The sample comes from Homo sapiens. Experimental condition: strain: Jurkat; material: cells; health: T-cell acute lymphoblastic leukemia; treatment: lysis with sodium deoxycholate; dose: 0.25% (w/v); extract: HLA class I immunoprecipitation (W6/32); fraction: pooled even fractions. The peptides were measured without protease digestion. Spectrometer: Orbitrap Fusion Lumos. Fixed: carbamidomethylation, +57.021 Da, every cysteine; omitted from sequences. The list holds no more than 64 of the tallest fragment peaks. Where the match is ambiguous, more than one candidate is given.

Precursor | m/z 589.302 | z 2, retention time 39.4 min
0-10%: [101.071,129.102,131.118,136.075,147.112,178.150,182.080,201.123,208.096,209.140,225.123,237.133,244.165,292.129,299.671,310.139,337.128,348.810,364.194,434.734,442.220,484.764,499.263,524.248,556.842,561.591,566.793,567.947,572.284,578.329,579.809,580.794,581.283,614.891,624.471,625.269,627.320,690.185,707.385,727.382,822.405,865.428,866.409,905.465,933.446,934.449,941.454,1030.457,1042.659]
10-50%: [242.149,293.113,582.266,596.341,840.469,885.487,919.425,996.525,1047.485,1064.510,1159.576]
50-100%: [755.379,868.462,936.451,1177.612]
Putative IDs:
#1 IQNDRQLQY | secure
PTMs: none | Monoisotopic mass: 1176.5887 Da | Bonds covered: 8 of 8 | Neutral mass: 1176.589 Da
Peak annotations: {"936.451": "y7", "868.462": "b7", "755.379": "b6", "840.469": "a7", "996.525": "b8", "919.425": "y7-NH3", "242.149": "b2", "1047.485": "y8-NH3", "1064.510": "y8", "293.113": "y2-NH3", "182.080": "y1", "292.129": "y2-H2O", "101.071": "Imm-Q", "727.382": "a6", "225.123": "b2-NH3", "136.075": "Imm-Y", "310.139": "y2", "822.405": "y6", "434.734": "b7^2", "524.248": "y8-NH3^2", "707.385": "y5", "627.320": "b5"}